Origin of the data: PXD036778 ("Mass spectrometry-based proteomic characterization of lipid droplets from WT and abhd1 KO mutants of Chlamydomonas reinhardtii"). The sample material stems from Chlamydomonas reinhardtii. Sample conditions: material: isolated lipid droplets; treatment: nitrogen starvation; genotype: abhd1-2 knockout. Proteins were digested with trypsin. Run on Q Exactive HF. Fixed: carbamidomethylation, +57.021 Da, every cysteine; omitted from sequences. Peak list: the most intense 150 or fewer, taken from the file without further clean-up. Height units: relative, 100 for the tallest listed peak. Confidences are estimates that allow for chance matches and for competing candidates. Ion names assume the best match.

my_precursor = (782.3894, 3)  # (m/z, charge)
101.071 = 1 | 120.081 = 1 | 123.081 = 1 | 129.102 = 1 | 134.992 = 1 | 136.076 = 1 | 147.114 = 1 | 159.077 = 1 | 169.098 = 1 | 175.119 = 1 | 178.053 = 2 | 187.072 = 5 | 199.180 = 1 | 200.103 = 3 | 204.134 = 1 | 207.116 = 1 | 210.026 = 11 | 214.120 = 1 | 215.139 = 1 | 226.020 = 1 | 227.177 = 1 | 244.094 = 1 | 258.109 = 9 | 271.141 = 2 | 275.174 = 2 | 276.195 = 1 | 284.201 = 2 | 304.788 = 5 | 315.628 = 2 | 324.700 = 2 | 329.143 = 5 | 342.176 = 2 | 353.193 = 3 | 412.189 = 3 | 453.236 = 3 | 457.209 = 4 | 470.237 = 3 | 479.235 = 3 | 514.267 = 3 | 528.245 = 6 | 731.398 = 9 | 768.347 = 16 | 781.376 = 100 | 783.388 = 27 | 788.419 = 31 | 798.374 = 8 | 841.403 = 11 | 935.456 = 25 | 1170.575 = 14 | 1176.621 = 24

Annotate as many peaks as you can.
147.11 y1 +K, 204.13 y2 +G, 275.17 y3 +A, 731.40 y8, 788.42 y9 +G, 935.46 y10 +M[Oxidation], 1176.62 y13 +AGL, 187.07 b2 +DA, 258.11 b3 +A, 329.14 b4 +A, 457.21 b6 +GA, 528.25 b7 +A, 798.37 b10 +AQA, 129.10 y1-H2O, 514.27 y6-NH3, 159.08 a2, 200.10 AQ internal, 214.12 AAA internal, 271.14 AAQ internal, 342.18 AAAQ internal, 101.07 imm. Q

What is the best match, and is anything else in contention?
DAAAGAAAQAQTAAAGLM[Oxidation]GSLNAAAGK
Match probability: 99%

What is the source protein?
ADP-ribosylglycohydrolase (CHLRE_11g477950v5, A0A2K3D8I0), residues 923 to 949.